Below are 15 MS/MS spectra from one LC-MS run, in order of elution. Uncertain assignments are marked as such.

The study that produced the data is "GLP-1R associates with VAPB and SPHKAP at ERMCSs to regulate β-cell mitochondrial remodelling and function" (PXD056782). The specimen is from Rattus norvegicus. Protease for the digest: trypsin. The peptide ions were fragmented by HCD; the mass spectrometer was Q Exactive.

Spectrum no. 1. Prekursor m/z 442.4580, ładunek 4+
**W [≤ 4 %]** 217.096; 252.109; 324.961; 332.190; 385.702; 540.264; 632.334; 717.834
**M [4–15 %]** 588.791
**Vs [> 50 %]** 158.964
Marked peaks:
332.190 y3
540.264 y9^2
588.791 y10^2
717.834 y12^2
Rank 1: FNAEEPHDKETHGQK
Reliability: 90%

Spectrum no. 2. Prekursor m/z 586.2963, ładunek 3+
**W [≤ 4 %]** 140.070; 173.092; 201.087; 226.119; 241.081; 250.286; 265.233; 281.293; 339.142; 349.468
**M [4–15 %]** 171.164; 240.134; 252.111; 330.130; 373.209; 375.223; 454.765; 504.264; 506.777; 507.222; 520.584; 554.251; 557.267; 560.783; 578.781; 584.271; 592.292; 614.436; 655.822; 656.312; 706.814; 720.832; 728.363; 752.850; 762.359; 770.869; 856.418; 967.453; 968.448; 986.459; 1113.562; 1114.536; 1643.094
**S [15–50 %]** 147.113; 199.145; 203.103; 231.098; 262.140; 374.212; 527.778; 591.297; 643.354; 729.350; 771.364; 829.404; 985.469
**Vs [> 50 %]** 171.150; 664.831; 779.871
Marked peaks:
147.113 y1
262.140 y2
375.223 y3
504.264 y4
591.297 y5
728.363 y6
856.418 y7
985.469 y8
1113.562 y9
664.831 y11^2
729.350 y12^2
779.871 y13^2
829.404 y14^2
199.145 b2
967.453 y8-18
968.448 y8-17
655.822 y11-18^2
656.312 y11-17^2
720.832 y12-17^2
770.869 y13-18^2
771.364 y13-17^2
171.150 a2
203.103 internal TE-28
231.098 internal TE
Rank 1: VVTESQKEQHSELDK
Reliability: 99%

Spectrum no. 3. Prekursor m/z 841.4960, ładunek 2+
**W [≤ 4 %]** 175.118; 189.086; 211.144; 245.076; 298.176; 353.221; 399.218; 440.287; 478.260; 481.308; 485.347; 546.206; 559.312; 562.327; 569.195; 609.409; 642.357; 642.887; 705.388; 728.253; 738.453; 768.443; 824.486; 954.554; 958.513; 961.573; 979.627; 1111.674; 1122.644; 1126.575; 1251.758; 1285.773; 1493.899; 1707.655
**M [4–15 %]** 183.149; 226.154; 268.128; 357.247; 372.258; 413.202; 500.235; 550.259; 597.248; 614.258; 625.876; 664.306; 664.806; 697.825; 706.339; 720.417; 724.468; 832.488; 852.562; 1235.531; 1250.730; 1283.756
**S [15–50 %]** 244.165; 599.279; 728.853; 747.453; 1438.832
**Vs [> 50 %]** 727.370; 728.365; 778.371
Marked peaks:
244.165 y2
372.258 y3
485.347 y4
724.468 y7
852.562 y8
1283.756 y12
1493.899 y14
747.453 y14^2
189.086 b2
399.218 b4
958.513 b9
1438.832 b14
768.443 b15^2
226.154 y2-18
738.453 y14-18^2
268.128 b3-18
832.488 precursor-18^2
298.176 internal PLS
413.202 internal PLSD
481.308 internal PAALK
Rank 1: STPLSDTKKPAALKPK
Reliability: 99%

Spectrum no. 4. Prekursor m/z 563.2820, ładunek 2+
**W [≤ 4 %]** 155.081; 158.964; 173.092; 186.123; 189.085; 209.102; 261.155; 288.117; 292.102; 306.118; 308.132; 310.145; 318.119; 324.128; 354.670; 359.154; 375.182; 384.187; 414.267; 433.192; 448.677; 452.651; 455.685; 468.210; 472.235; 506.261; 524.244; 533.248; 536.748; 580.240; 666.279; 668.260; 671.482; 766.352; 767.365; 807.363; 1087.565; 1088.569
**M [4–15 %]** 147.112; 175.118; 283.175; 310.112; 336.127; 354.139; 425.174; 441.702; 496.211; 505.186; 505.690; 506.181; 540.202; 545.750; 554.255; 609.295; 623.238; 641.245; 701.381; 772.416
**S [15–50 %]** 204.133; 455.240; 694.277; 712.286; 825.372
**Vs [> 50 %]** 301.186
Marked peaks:
147.112 y1
204.133 y2
301.186 y3
414.267 y4
701.381 y7
772.416 y8
455.240 y9^2
354.139 b3
425.174 b4
540.202 b5
641.245 b6
712.286 b7
825.372 b8
186.123 y2-18
283.175 y3-18
336.127 b3-18
623.238 b6-18
694.277 b7-18
807.363 b8-18
189.085 a2
155.081 internal PG
173.092 internal TA
209.102 internal HA
288.117 internal ADT
324.128 internal HAD
359.154 internal ADTA
Rank 1: DTHADTALPGK
Reliability: 99%

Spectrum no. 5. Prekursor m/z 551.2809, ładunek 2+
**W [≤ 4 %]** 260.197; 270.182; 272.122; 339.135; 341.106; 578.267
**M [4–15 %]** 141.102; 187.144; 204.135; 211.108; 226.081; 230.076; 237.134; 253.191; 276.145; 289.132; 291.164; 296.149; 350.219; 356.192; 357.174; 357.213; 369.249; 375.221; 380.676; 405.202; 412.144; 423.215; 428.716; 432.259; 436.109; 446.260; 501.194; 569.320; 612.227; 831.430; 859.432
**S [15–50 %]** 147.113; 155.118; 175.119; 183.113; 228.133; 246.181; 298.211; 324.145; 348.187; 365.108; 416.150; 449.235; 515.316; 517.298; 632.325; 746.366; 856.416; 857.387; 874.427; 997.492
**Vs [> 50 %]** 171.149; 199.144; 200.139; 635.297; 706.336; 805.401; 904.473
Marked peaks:
147.113 y1
246.181 y2
375.221 y3
446.260 y4
517.298 y5
632.325 y6
746.366 y7
874.427 y8
228.133 b2
356.192 b3
357.213 y3-18
856.416 y8-18
211.108 b2-17
200.139 a2
272.122 internal AAE
Rank 1: NLQNDAAEVK
Reliability: 99%

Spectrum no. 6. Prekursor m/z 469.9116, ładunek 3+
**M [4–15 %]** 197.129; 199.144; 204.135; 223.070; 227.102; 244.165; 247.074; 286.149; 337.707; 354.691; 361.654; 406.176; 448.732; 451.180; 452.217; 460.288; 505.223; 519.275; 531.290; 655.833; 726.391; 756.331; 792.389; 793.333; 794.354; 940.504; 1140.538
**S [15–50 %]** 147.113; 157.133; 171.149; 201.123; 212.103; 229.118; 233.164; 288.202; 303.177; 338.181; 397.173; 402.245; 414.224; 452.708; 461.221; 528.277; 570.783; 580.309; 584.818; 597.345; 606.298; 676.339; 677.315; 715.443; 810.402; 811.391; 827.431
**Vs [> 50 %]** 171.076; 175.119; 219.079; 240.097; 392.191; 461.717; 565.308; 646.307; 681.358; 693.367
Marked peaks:
147.113 y1
460.288 y4
597.345 y5
726.391 y6
827.431 y7
414.224 y7^2
940.504 y8
528.277 y9^2
584.818 y10^2
240.097 b2
811.391 b7
354.691 y6-18^2
810.402 y7-17
519.275 y9-18^2
223.070 b2-17
451.180 b4-17
794.354 b7-17
212.103 a2
Rank 1: (pyro)-QQLDLTEHQGKK
Reliability: 99%

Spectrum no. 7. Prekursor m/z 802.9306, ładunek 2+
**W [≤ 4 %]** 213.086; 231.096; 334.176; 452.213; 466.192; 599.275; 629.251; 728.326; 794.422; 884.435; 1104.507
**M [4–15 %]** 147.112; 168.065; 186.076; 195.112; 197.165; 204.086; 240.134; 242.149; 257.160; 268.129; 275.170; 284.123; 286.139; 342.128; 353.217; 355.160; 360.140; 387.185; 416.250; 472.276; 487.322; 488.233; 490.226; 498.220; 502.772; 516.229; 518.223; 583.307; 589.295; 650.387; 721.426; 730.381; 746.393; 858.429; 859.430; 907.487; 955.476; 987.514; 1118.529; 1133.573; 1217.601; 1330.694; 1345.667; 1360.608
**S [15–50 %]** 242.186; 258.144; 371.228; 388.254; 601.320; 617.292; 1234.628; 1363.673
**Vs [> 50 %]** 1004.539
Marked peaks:
147.112 y1
275.170 y2
388.254 y3
487.322 y4
650.387 y5
721.426 y6
907.487 y8
1004.539 y9
502.772 y9^2
1133.573 y10
1234.628 y11
1363.673 y12
746.393 y13^2
242.186 b2
371.228 b3
472.276 b4
601.320 b5
884.435 b8
955.476 b9
1118.529 b10
1217.601 b11
1330.694 b12
257.160 y2-18
258.144 y2-17
987.514 y9-17
1345.667 y12-18
353.217 b3-18
583.307 b5-18
794.422 precursor-17^2
213.086 internal ET-18
231.096 internal ET
242.149 internal IQ
284.123 internal EPG
334.176 internal AYV
342.128 internal ETE-18
355.160 internal PGEA
360.140 internal ETE
488.233 internal KETE
518.223 internal PGEAY
617.292 internal PGEAYV
Rank 1: LKETEPGEAYVIQK
Reliability: 99%

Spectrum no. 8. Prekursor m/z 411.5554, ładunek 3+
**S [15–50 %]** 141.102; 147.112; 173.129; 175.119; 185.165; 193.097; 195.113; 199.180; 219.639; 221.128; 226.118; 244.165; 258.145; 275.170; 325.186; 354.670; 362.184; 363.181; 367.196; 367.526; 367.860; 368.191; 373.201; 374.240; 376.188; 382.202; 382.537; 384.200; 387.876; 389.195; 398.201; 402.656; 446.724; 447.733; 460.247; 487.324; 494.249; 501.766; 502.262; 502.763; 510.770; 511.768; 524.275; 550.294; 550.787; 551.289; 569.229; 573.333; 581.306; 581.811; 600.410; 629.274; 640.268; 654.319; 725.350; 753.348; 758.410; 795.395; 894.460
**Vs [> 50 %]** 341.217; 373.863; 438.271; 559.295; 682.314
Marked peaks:
147.112 y1
795.395 y7
398.201 y7^2
446.724 y8^2
341.217 b4
438.271 b5
389.195 y7-18^2
Rank 1: GIVAPSVEAFDK
Reliability: 65%

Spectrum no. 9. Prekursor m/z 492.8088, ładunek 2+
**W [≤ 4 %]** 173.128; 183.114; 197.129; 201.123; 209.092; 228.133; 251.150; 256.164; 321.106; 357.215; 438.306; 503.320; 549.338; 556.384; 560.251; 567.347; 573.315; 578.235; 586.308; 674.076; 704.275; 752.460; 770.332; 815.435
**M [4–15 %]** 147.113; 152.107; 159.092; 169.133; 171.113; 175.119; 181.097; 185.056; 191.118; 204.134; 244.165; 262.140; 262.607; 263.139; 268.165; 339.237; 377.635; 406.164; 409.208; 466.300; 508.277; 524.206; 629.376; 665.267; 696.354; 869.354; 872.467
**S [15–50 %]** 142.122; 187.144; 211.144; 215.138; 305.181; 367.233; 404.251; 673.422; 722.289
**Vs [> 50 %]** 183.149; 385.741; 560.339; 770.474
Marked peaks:
147.113 y1
204.134 y2
305.181 y3
404.251 y4
503.320 y5
560.339 y6
673.422 y7
770.474 y8
385.741 y8^2
215.138 b2
752.460 y8-18
197.129 b2-18
187.144 a2
171.113 internal LG
173.128 internal VT-28
183.114 internal VT-18
183.149 internal PL-28
201.123 internal VT
211.144 internal PL
256.164 internal GVV
268.165 internal PLG
357.215 internal GVVT
367.233 internal PLGV
466.300 internal PLGVV
567.347 internal PLGVVT
Rank 1: LTPLGVVTGK
Reliability: 99%

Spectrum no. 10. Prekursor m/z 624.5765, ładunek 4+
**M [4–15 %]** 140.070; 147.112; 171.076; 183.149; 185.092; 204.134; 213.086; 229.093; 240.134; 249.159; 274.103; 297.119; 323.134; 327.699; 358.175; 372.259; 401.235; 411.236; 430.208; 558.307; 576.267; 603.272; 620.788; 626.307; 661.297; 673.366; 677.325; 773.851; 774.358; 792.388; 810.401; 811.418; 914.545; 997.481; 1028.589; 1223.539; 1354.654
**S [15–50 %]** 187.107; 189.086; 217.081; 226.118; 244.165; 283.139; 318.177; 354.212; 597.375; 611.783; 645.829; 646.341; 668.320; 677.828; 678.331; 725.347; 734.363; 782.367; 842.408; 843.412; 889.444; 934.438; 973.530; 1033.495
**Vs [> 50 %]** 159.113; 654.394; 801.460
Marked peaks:
147.112 y1
244.165 y2
372.259 y3
597.375 y5
654.394 y6
327.699 y6^2
801.460 y7
401.235 y7^2
914.545 y8
1028.589 y9
358.175 b3
620.788 b11^2
677.325 b12^2
734.363 b13^2
213.086 b2-17
934.438 b8-17
576.267 b10-18^2
1223.539 b11-17
611.783 b11-18^2
668.320 b12-18^2
725.347 b13-18^2
782.367 b14-18^2
226.118 internal PQ
229.093 internal NN
283.139 internal GPQ
354.212 internal PQK
411.236 internal GPQK
430.208 internal FGPQ
Rank 1: QTQQRPPDMSALNNLFGPQKPK
Reliability: 99%

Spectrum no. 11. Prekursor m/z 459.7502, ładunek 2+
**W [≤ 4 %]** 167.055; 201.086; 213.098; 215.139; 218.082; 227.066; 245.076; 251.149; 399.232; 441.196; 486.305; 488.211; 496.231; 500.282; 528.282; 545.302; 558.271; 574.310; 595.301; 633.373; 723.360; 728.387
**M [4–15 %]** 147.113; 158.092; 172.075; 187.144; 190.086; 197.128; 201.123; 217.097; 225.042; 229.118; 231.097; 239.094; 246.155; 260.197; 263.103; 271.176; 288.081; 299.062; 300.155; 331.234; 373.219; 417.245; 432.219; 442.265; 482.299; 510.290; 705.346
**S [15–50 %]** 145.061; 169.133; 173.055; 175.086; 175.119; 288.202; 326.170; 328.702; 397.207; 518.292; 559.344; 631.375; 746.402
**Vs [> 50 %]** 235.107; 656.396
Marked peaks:
147.113 y1
260.197 y2
331.234 y3
559.344 y5
656.396 y6
328.702 y6^2
263.103 b2
442.265 y4-18
235.107 a2
300.155 internal VEA
326.170 internal PVE
397.207 internal PVEA
510.290 internal PVEAI
Rank 1: DFPVEAIK
Reliability: 90%

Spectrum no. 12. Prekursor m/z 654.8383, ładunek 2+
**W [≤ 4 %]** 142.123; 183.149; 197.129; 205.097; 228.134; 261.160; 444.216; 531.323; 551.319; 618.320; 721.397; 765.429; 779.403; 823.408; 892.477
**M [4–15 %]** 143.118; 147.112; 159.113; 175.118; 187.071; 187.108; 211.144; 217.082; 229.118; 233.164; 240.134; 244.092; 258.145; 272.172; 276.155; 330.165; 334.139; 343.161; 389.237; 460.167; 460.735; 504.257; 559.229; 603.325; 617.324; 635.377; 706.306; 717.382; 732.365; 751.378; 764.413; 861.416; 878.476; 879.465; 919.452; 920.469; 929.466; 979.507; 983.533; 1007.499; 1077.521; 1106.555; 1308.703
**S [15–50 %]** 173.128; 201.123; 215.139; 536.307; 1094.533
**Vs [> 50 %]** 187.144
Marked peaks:
147.112 y1
276.155 y2
389.237 y3
536.307 y4
635.377 y5
764.413 y6
979.507 y8
1094.533 y9
215.139 b2
330.165 b3
258.145 y2-18
197.129 b2-18
187.144 a2
201.123 internal LD-28
217.082 internal DT
229.118 internal LD
233.164 internal FL-28
244.092 internal NE
261.160 internal FL
343.161 internal NEV
460.167 internal DTNE
Rank 1: TLDTNEVFLEK
Reliability: 99%

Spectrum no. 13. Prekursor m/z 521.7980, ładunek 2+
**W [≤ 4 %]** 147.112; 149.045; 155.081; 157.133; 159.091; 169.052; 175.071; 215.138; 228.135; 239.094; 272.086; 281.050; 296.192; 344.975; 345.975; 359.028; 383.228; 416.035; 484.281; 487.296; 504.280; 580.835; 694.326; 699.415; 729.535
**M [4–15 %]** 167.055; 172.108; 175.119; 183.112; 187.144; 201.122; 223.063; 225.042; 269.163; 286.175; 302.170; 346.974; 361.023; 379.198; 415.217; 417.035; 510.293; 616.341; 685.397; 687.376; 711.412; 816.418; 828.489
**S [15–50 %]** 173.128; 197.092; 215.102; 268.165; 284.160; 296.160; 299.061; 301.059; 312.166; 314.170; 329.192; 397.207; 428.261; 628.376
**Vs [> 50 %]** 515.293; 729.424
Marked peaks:
175.119 y1
329.192 y3
428.261 y4
515.293 y5
628.376 y6
729.424 y7
828.489 y8
215.102 b2
314.170 b3
415.217 b4
312.166 y3-17
711.412 y7-18
197.092 b2-18
296.160 b3-18
397.207 b4-18
510.293 b5-18
286.175 a3
155.081 internal PG
173.128 internal TV-28
183.112 internal TV-18
187.144 internal TL-28
201.122 internal TV
215.138 internal TL
284.160 internal SVP
302.170 internal TVT
Rank 1: (ac)-ATVTLSVPGR
Reliability: 99%

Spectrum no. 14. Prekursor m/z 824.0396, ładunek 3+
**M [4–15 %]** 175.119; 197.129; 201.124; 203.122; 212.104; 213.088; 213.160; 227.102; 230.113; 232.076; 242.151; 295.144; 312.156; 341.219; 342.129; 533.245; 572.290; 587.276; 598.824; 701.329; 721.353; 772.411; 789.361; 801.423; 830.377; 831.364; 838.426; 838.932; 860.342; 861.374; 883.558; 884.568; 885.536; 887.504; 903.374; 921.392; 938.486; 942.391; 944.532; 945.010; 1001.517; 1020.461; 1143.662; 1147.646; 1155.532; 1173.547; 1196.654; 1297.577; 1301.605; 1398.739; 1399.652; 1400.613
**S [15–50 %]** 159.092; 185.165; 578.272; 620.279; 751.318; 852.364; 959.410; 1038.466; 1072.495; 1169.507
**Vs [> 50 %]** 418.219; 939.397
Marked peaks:
175.119 y1
418.219 y3
533.245 y4
620.279 y5
751.318 y6
852.364 y7
939.397 y8
1038.466 y9
1169.507 y10
1297.577 y11
213.160 b2
341.219 b3
572.290 b5
701.329 b6
830.377 b7
959.410 b8
1072.495 b9
1173.547 b10
1301.605 b11
921.392 y8-18
1020.461 y9-18
942.391 b8-17
1155.532 b10-18
185.165 a2
212.104 internal TQ-18
230.113 internal TQ
232.076 internal QC
242.151 internal LQ
159.092 imm. W
Rank 1: VLQCQEEELTQMVSTMSDGWR
Reliability: 99%

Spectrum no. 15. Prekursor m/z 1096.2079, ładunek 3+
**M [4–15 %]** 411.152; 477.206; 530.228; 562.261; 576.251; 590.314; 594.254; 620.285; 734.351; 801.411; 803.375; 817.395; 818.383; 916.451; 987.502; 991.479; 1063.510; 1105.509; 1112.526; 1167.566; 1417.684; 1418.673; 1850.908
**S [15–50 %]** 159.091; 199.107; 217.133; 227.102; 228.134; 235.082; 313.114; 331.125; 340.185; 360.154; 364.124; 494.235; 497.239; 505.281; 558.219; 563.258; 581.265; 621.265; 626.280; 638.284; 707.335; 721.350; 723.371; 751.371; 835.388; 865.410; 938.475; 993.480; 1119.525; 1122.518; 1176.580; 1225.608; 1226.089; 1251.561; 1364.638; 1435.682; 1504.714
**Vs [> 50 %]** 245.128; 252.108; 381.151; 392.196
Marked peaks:
252.108 b2
381.151 b3
494.235 b4
581.265 b5
638.284 b6
751.371 b7
865.410 b8
993.480 b9
497.239 b9^2
1122.518 b10
1251.561 b11
626.280 b11^2
1364.638 b12
1435.682 b13
235.082 b2-17
364.124 b3-17
477.206 b4-17
563.258 b5-18
621.265 b6-17
734.351 b7-17
723.371 a7
199.107 internal PE-28
217.133 internal PF-28
227.102 internal PE
228.134 internal LN
245.128 internal PF
313.114 internal QSD-18
331.125 internal QSD
340.185 internal LPE
360.154 internal DPF
392.196 internal PFF
505.281 internal PFFL
Rank 1: NHELSGLNQEELACLLVQSDPFFLPEICK
Reliability: 90%